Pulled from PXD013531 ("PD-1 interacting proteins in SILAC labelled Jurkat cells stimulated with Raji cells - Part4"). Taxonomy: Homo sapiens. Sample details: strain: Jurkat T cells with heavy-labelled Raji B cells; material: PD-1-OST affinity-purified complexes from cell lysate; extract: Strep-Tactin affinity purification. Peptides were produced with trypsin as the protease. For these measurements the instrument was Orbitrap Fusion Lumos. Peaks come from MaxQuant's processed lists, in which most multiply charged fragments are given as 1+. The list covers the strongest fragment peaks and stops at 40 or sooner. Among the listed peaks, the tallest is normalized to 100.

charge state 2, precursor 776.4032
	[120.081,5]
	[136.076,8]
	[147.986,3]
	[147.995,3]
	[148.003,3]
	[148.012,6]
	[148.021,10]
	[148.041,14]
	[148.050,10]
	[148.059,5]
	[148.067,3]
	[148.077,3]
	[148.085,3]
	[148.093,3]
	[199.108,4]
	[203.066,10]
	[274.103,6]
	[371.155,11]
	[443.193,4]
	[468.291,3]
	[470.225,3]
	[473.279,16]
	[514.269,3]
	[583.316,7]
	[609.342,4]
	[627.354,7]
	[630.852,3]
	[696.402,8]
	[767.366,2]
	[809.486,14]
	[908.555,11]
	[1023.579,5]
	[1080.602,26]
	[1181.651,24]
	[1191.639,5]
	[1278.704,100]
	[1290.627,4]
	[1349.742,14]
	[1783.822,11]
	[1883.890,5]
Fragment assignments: 468.291 -> y4, 583.316 -> y5 +D, 696.402 -> y6 +L, 809.486 -> y7 +L, 908.555 -> y8 +V, 1023.579 -> y9 +D, 1080.602 -> y10 +G, 1181.651 -> y11 +T, 1278.704 -> y12 +P, 1349.742 -> y13 +A, 203.066 -> b2 +SD, 274.103 -> b3 +A, 371.155 -> b4 +P, 630.852 -> y12-H2O^2, 199.108 -> internal-PT, 470.225 -> internal-PTGDV
Peptide candidates:
- SDAPTGDVLLDEALK[+8.0142]	very strong, 99%
Modified residues: a heavy SILAC label on K15 | Molecular formula: C60[13C]6H110N14[15N]2O26 | Calculated monoisotopic mass: 1550.7919 Da | Precursor mass error: -0.0 ppm | Intensity explained: 64% | Bond coverage: 10 of 14 | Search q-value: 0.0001 | Taxon: Homo sapiens | Observed mass: 1550.792 Da